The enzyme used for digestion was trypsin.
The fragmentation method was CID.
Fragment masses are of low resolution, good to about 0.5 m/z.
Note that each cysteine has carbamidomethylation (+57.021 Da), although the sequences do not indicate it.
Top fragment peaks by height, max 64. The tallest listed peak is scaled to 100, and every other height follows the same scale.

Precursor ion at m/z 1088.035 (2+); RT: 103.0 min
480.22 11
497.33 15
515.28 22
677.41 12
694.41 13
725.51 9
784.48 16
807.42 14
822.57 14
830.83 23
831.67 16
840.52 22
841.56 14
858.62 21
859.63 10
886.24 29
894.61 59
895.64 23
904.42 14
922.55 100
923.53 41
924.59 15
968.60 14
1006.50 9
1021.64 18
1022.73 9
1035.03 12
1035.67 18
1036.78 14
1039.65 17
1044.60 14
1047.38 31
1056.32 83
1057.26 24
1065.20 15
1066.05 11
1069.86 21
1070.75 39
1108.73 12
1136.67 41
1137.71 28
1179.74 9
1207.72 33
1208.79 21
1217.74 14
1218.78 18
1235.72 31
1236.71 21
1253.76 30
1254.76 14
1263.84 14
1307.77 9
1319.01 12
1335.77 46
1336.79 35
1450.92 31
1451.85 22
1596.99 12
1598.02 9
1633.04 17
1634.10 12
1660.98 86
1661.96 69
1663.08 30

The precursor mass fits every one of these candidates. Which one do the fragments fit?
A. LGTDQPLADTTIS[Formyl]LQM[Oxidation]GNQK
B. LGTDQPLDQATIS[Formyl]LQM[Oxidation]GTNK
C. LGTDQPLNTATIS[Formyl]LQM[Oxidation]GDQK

Which one? B, LGTDQPLDQATIS[Formyl]LQM[Oxidation]GTNK. In terms of matched b and y ions, the counts are 6 for A, 17 for B and 8 for C.

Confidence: 90%
Fragment matches: 497.33 -> b5-H2O | 515.28 -> b5 | 677.41 -> y6-NH3 | 694.41 -> y6 | 725.51 -> b7 | 807.42 -> y7 | 822.57 -> b8-H2O | 840.52 -> b8 | 841.56 -> b8 isotope | 922.55 -> y8 | 923.53 -> y8 isotope | 968.60 -> b9 | 1021.64 -> b10-H2O | 1022.73 -> b10-H2O isotope | 1035.67 -> y9 | 1036.78 -> y9 isotope | 1039.65 -> b10 | 1136.67 -> y10 | 1137.71 -> y10 isotope | 1207.72 -> y11 | 1208.79 -> y11 isotope | 1235.72 -> b12-H2O | 1253.76 -> b12 | 1254.76 -> b12 isotope | 1335.77 -> y12 | 1336.79 -> y12 isotope | 1450.92 -> y13 | 1451.85 -> y13 isotope | 1660.98 -> y15 | 1661.96 -> y15 isotope